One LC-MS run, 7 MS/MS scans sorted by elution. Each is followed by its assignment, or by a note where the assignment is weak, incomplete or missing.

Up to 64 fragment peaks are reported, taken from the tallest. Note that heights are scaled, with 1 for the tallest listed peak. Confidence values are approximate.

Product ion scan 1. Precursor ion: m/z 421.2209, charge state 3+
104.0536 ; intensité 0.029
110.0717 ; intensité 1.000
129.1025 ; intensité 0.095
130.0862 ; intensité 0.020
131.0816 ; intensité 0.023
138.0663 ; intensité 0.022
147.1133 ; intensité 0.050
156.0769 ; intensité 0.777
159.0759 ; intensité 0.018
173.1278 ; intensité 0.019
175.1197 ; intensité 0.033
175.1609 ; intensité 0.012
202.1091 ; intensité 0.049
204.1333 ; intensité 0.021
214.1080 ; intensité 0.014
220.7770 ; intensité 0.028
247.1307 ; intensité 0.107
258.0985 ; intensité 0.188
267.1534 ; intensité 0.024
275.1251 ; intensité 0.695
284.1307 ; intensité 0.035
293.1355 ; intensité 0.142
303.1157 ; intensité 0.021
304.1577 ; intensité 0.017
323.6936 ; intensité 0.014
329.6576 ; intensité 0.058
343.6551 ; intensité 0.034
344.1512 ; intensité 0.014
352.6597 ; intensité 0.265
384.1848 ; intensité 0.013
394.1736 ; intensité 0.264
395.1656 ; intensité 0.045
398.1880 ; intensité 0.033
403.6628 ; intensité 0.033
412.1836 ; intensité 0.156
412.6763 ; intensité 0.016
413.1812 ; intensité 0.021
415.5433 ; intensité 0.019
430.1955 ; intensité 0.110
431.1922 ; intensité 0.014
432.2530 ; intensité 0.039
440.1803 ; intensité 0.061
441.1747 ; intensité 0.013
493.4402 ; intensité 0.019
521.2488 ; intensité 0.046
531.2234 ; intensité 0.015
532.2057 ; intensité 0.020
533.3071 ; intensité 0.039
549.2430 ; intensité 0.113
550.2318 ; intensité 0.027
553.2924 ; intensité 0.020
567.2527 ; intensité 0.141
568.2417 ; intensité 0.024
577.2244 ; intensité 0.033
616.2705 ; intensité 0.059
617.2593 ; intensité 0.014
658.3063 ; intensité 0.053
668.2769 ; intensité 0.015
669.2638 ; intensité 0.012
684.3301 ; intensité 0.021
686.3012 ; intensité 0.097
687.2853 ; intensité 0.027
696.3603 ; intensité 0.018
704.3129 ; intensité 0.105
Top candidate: QRESDITKER (0.90)
Identified fragments:
175.1197  y1
304.1577  y2
432.2530  y3
533.3071  y4
267.1534  y4^2
323.6936  y5^2
616.2705  b5
415.5433  p-17^3

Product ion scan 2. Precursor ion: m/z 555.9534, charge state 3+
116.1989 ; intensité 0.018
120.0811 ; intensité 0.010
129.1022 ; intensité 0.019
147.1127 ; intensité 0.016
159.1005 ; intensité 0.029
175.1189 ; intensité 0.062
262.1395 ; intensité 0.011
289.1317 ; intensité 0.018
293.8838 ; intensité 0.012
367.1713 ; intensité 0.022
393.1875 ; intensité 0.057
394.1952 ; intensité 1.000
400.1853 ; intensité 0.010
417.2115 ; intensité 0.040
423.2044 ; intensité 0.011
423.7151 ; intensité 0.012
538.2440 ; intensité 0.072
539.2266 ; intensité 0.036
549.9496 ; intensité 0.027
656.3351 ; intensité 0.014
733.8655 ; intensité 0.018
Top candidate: QAHREQLFAVSHDK (0.90)
Identified fragments:
147.1127  y1
262.1395  y2
656.3351  y6
733.8655  y12^2
129.1022  y1-18
367.1713  b6-17^2
423.7151  b7-17^2
549.9496  p-18^3
120.0811  immonium F

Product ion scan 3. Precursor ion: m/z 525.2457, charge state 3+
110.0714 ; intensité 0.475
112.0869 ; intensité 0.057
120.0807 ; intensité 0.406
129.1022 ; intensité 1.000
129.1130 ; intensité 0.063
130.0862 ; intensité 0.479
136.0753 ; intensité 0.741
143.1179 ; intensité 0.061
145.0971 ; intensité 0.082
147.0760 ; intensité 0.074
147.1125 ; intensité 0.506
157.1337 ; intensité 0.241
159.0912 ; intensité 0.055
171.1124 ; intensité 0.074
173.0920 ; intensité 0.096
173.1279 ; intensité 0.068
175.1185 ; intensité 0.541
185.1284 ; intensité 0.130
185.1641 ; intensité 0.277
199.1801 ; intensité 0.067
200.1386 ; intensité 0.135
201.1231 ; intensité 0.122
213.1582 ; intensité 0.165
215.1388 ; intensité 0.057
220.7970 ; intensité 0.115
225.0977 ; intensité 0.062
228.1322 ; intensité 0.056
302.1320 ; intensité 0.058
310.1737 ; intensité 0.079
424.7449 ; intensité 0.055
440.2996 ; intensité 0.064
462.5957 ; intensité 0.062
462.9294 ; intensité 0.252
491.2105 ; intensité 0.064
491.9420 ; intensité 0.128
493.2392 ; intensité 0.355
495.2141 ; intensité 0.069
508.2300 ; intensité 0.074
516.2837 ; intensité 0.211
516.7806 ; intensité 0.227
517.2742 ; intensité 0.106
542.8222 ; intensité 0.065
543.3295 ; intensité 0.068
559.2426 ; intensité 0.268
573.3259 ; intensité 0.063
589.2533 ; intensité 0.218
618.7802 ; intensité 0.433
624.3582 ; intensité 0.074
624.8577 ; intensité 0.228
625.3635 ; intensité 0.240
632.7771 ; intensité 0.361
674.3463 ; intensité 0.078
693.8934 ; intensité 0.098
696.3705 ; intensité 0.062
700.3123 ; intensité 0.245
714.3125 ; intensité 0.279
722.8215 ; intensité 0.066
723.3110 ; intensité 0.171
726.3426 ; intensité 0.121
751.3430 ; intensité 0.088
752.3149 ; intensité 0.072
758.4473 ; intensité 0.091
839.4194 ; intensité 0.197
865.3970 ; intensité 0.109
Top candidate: MWRDDREQFYK (0.99)
Identified fragments:
147.1125  y1
310.1737  y2
493.2392  y7^2
589.2533  b4
495.2141  b7^2
559.2426  b8^2
632.7771  b9^2
714.3125  b10^2
129.1022  y1-18
130.0862  y1-17
147.0760  y2-17^2
112.0869  immonium R-17
120.0807  immonium F
129.1130  immonium R
136.0753  immonium Y
159.0912  immonium W

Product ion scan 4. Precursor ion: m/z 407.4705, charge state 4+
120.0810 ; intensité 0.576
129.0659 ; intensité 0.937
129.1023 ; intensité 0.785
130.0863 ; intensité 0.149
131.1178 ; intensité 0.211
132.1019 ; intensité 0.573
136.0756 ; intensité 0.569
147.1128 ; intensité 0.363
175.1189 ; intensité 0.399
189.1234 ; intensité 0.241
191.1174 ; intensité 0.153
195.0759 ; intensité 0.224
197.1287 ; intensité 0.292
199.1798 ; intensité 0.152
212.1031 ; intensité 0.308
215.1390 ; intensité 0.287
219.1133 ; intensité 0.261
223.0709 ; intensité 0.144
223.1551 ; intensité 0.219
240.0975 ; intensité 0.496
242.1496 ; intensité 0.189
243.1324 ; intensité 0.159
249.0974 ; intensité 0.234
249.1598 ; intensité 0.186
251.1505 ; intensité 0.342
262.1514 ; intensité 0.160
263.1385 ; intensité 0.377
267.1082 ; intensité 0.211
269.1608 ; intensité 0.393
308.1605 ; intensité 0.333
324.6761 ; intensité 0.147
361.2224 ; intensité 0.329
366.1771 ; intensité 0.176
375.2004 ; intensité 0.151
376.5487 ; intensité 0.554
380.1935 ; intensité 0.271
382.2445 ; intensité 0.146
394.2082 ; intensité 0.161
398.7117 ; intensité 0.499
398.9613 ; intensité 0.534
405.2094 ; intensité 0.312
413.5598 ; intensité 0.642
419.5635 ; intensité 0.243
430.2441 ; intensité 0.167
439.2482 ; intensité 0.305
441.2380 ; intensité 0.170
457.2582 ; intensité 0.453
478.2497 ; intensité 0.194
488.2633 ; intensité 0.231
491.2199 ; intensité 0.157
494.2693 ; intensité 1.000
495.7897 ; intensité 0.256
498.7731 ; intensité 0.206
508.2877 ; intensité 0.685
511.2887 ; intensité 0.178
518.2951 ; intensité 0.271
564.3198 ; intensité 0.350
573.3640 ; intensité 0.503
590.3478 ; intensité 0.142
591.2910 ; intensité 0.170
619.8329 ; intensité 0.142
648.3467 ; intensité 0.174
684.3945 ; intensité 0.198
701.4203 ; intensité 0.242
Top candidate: EQLEHIKTHELHL (0.99)
Identified fragments:
132.1019  y1
269.1608  y2
382.2445  y3
511.2887  y4
648.3467  y5
324.6761  y5^2
375.2004  y6^2
439.2482  y7^2
495.7897  y8^2
564.3198  y9^2
376.5487  y9^3
419.5635  y10^3
457.2582  y11^3
251.1505  y2-18
430.2441  y7-18^2
619.8329  y10-18^2
240.0975  b2-18
380.1935  internal LEH
508.2877  internal EHIK

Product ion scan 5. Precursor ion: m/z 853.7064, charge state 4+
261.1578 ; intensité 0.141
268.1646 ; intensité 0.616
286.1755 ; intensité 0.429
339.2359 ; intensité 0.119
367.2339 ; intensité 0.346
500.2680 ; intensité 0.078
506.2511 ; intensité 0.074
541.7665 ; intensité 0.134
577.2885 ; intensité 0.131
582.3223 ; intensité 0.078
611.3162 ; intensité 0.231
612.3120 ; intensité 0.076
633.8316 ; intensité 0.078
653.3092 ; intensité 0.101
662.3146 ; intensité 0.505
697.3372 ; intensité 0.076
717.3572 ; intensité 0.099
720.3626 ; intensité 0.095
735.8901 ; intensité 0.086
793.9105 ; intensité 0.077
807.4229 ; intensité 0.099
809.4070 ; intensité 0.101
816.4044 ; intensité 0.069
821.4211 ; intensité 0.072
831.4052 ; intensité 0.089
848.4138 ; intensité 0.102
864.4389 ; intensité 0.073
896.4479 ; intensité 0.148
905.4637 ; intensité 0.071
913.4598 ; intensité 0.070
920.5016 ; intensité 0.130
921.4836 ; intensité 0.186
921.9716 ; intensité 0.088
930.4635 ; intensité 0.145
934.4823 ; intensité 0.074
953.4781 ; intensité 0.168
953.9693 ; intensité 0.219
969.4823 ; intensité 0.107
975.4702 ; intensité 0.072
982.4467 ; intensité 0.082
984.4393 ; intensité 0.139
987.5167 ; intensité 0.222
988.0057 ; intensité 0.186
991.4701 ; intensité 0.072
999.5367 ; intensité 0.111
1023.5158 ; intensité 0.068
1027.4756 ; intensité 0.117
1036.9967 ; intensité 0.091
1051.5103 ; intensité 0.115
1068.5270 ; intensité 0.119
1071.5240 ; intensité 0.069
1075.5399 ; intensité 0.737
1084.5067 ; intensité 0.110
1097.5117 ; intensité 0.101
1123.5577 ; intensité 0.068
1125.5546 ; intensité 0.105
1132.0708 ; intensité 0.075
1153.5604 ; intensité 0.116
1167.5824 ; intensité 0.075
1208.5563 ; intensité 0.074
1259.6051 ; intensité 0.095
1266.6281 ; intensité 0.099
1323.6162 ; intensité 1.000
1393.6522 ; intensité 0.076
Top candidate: LRPEDPVLKDLYLSWGTVLERDGHYAVAAK (0.60)
Identified fragments:
793.9105  y15^2
930.4635  y17^2
1068.5270  y19^2
934.4823  y25^3
611.3162  b5
807.4229  b7
920.5016  b8
582.3223  b10^2
913.4598  y9-18
921.4836  y17-18^2
921.9716  y17-17^2

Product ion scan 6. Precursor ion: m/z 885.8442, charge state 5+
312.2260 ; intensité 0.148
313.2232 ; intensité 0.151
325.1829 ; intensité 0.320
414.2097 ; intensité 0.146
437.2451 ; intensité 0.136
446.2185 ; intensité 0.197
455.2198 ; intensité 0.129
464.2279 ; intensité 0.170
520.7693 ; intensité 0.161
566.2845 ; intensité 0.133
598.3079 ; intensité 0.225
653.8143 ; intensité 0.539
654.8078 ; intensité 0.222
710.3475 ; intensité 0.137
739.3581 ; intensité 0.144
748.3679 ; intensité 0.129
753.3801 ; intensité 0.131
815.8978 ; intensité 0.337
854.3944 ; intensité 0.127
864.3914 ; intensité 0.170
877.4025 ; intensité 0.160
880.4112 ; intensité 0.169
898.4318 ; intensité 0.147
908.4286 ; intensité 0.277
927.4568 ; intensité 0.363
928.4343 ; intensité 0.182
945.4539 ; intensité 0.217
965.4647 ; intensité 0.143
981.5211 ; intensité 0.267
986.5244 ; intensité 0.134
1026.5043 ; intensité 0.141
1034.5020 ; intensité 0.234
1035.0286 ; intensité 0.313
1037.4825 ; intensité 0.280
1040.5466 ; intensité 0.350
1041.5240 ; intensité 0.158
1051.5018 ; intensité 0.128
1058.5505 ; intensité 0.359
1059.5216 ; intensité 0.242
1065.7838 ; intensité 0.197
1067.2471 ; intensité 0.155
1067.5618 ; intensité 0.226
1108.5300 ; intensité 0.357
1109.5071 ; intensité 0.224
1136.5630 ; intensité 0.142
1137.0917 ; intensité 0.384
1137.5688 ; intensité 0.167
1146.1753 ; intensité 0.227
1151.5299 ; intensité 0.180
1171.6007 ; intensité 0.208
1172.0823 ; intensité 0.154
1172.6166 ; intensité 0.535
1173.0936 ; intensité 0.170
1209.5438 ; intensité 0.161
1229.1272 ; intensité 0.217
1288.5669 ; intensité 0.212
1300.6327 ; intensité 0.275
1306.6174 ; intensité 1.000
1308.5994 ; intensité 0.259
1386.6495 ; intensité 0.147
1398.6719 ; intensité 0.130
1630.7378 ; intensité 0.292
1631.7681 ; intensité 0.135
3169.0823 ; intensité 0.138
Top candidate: IHYLDTTTLIEPAPRYPSPPMGSVSAPNLPTAEDNLEYVR (0.90)
Identified fragments:
437.2451  y3
566.2845  y4
908.4286  y7
1037.4825  y8
1108.5300  y9
1209.5438  y10
1306.6174  y11
653.8143  y11^2
710.3475  y12^2
815.8978  y14^2
414.2097  b3
945.4539  b8
1058.5505  b9
1035.0286  b18^2
1040.5466  b29^3
446.2185  y7-17^2
927.4568  b8-18
464.2279  b8-18^2
520.7693  b9-18^2
1026.5043  b18-17^2
325.1829  internal PNL

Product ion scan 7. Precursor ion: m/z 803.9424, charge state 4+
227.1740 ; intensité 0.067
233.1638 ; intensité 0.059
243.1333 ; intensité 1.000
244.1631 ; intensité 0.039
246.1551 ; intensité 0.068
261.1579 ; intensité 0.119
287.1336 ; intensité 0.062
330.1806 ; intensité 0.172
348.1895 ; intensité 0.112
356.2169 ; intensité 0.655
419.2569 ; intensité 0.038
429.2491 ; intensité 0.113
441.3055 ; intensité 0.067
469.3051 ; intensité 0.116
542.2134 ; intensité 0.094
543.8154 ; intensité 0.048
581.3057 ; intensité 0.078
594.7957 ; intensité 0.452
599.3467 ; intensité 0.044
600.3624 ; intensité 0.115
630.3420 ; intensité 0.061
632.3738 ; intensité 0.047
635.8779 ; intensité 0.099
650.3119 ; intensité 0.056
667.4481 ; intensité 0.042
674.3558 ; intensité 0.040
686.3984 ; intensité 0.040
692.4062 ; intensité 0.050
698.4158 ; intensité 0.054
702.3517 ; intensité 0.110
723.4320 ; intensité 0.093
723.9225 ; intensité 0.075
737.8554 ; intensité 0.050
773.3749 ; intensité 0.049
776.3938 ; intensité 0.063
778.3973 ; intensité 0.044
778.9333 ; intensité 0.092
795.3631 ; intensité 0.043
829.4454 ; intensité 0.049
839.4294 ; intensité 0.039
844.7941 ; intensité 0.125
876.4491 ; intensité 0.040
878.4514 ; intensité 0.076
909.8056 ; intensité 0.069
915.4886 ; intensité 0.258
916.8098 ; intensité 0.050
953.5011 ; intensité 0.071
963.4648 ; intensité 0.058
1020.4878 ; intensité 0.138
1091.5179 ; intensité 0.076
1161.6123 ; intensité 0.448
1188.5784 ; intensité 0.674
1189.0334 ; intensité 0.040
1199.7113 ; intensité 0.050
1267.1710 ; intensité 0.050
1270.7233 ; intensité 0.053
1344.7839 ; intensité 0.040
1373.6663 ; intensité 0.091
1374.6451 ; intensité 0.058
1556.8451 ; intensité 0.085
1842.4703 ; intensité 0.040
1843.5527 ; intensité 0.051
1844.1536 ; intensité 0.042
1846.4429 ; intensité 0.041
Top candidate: LELLPDPLLRPSPLLATGQPAGSEDLTKDR (0.99)
Identified fragments:
632.3738  y5
876.4491  y7
963.4648  y8
1020.4878  y9
1091.5179  y10
1188.5784  y11
594.7957  y11^2
1373.6663  y13
737.8554  y14^2
773.3749  y15^2
1161.6123  y22^2
844.7941  y24^3
915.4886  y26^3
243.1333  b2
356.2169  b3
469.3051  b4
1344.7839  b12
650.3119  y12-17^2
441.3055  a4
227.1740  internal LL
287.1336  internal TGQ
692.4062  internal PDPLLR

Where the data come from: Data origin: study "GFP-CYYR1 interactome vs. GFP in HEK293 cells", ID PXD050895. Source species: Homo sapiens. Experimental condition: strain: HEK293; material: cell lysate; extract: GFP-Trap affinity pull-down. Proteins were proteolysed with trypsin. MS/MS on Q Exactive HF-X, fragmentation by HCD.